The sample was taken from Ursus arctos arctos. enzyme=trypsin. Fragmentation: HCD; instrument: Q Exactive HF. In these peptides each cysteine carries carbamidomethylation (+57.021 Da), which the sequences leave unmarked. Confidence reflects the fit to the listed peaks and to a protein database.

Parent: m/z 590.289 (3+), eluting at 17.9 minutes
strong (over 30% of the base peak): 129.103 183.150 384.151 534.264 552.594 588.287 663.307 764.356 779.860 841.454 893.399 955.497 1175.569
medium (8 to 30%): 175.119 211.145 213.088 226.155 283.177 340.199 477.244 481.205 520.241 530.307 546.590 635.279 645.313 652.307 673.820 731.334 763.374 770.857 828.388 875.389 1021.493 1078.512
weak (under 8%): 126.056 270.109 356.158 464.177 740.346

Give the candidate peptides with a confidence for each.
  LPPDGNPGKETEGGSGTR - 99%

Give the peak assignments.
175.119 is y1, 183.150 is a2, 211.145 is b2, 213.088 is int PD, 270.109 is int PDG, 283.177 is int PGK, 384.151 is int PDGN, 477.244 is y5, 481.205 is int PPDGN, 520.241 is y16³⁺, 534.264 is y6, 552.594 is y17³⁺, 588.287 is y12²⁺, 645.313 is y13²⁺, 663.307 is y7, 673.820 is y14²⁺, 731.334 is y15²⁺, 764.356 is y8, 770.857 is y16-H2O²⁺, 779.860 is y16²⁺, 828.388 is y17²⁺, 875.389 is y9-H2O, 893.399 is y9, 1021.493 is y10, 1078.512 is y11, 1175.569 is y12